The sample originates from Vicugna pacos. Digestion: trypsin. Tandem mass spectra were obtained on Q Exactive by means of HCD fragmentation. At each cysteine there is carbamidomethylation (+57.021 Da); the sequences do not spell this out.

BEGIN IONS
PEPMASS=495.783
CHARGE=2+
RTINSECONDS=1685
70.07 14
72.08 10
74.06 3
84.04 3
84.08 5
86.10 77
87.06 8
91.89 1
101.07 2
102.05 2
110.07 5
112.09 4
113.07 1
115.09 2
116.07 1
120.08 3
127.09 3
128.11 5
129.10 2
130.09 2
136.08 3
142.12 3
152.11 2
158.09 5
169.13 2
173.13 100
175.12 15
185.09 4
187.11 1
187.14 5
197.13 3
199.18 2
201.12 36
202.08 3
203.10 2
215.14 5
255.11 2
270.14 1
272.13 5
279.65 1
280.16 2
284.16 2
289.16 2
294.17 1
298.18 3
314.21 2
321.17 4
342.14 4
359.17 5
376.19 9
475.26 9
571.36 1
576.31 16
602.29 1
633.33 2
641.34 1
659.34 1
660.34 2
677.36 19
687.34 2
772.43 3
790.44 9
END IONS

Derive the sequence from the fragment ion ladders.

Charge 2+ and m/z 495.783 put the neutral mass of the precursor at 989.551 Da.

With water plus a proton (19.018) as the starting point, the y ladder from the C-terminus reads:
y1 175.12: +156.10 = R
y2 289.16: +114.04 = N
y3 376.19: +87.03 = S
y4 475.26: +99.07 = V
y5 576.31: +101.05 = T
y6 677.36: +101.05 = T
y7 790.44: +113.08 = L/I
Remainder from the last y ion to MH+: 200.12 = possibly L/I + S, or T + V

b ions in order from the N-terminus, measured from a proton (1.007):
b2 201.12: +200.11 = possibly L/I + S, or T + V
b3 314.21: +113.09 = L/I

The steps fix {200.11}LTTVSNR, where a mass stands for residues that they leave open. Each L may be isoleucine.

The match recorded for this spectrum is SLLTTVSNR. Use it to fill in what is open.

200.11: SL, 200.116 by calculation
The whole peptide comes to 989.551 Da, against 989.551 measured.

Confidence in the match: almost certain
Ions assigned:
| m/z | ion |
|---|---|
| 72.08 | imm(V) |
| 74.06 | imm(T) |
| 86.10 | imm(L/I) |
| 87.06 | imm(N) |
| 112.09 | imm(R-NH3) |
| 158.09 | y(1)-NH3 |
| 173.13 | a(2) |
| 175.12 | y(1) |
| 185.09 | internal TT-H2O |
| 187.11 | internal VS |
| 187.14 | internal LT-CO |
| 197.13 | internal LT-H2O |
| 201.12 | b(2) |
| 202.08 | internal SN |
| 203.10 | internal TT |
| 215.14 | internal LT |
| 272.13 | y(2)-NH3 |
| 279.65 | y(5)-H2O^2 |
| 289.16 | y(2) |
| 314.21 | b(3) |
| 359.17 | y(3)-NH3 |
| 376.19 | y(3) |
| 475.26 | y(4) |
| 576.31 | y(5) |
| 659.34 | y(6)-H2O |
| 677.36 | y(6) |
| 772.43 | y(7)-H2O |
| 790.44 | y(7) |